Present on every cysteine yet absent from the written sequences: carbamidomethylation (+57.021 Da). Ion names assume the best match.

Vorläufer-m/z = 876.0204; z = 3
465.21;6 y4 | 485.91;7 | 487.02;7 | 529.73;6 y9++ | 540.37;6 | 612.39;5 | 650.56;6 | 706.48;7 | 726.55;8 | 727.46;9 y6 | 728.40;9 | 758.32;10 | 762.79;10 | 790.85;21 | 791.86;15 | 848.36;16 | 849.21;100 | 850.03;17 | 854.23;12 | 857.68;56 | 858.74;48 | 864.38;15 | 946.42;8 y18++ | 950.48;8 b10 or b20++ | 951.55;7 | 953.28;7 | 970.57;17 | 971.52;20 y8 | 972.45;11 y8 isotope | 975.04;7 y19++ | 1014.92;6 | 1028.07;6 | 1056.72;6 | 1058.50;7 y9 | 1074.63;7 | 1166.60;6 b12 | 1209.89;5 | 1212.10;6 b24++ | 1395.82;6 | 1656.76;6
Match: DDGSSSEGSQTDGSGNSSPFN(deam)FNFGK
Match confidence: likely, 70%
Close rivals: DDGSSSEGSQTDGSGN(deam)SSPFNFNFGK (long shot, 5%); DDGSSSEGSQTDGSGNSSPFNFN(deam)FGK (long shot, 5%)
Measured neutral mass: 2625.039 Da

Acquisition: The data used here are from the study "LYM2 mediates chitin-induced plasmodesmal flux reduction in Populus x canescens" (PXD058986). The analysed material came from Populus tremula x Populus alba. The sample: strain: INRA 717-1B4; material: leaf; extract: chitin bead affinity pull-down, SDS-PAGE gel slice in-gel tryptic digest. Proteolysis: trypsin. The data come from LTQ Orbitrap Velos. MS2 resolution: low (0.5 m/z tolerance).